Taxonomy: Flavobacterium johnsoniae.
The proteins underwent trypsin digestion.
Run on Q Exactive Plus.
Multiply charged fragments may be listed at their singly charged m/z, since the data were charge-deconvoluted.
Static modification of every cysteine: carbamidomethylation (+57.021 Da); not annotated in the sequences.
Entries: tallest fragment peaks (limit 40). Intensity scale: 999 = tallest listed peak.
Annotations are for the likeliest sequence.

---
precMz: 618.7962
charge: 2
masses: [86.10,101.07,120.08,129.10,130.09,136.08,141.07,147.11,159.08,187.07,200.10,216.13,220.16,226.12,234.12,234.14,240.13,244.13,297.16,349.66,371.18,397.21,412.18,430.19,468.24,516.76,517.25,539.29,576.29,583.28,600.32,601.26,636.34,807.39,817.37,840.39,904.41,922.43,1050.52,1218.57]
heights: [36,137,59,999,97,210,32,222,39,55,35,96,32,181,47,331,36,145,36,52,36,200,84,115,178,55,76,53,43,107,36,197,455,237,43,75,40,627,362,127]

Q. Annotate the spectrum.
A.
147.11  y1 +K
234.14  y2 +S
397.21  y3 +Y
468.24  y4 +A
539.29  y5 +A
636.34  y6 +P
807.39  y8 +GN
922.43  y9 +D
1050.52  y10 +K
583.28  y11 2+ +D
187.07  b2 +AD
430.19  b4 +KD
601.26  b6 +GN
349.66  b7 2+ +P
840.39  b9 +AA
129.10  y1-H2O
130.09  y1-NH3
216.13  y2-H2O
904.41  y9-H2O
516.76  y10-H2O 2+
517.25  y10-NH3 2+
297.16  b3-H2O
412.18  b4-H2O
159.08  a2
240.13  int. PAA
244.13  int. DK
136.08  Y immonium

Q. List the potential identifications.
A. ADKDGNPAAYSK (0.99)

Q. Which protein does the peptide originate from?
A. Dipeptidyl-peptidase (SAMN05444388_103407, A0A1M5LBB3), residues 228 to 239.

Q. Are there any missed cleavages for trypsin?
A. 1 found, after K3.

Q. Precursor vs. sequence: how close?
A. Referenced to the computed m/z of 618.7964, the error is -0.3 ppm.